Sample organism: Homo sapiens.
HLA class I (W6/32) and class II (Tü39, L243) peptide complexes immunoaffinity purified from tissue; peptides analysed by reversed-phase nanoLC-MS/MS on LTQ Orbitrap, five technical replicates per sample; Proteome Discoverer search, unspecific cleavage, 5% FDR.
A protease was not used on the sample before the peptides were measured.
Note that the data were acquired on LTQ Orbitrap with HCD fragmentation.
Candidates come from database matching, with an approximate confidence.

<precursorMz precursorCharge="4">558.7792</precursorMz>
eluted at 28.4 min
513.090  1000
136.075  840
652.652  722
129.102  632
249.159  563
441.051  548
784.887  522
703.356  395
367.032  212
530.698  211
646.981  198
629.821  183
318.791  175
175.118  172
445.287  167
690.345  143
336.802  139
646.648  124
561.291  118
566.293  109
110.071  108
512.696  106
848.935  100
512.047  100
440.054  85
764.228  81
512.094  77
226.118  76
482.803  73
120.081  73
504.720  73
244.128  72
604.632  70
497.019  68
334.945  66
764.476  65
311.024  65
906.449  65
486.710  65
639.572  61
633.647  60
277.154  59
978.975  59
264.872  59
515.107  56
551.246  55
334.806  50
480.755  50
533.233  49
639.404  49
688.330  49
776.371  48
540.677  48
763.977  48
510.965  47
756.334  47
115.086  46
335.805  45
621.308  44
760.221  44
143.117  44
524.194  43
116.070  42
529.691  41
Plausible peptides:
#1 YIGSDKYFHARGNYDAAKR, 0.99
Modifications: none
Molecular formula: C100H146N30O29
Precursor mass error: +0.2 ppm
Matched intensity: 47%
Cleavages seen: 11 of 18
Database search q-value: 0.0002
Precursor neutral mass: 2231.088 Da
Order not shown by the fragments: A10-D15, A16-K18
Explained peaks: 175.12 = y1; 445.29 = y4; 561.29 = y10²⁺; 629.82 = y11²⁺; 703.36 = y12²⁺; 784.89 = y13²⁺; 848.94 = y14²⁺; 566.29 = y14³⁺; 906.45 = y15²⁺; 604.63 = y15³⁺; 633.65 = y16³⁺; 652.65 = y17³⁺; 690.35 = y18³⁺; 277.15 = b2; 621.31 = y11-NH3²⁺; 776.37 = y13-NH3²⁺; 249.16 = a2; 244.13 = DK internal; 110.07 = imm(H); 120.08 = imm(F); 136.08 = imm(Y)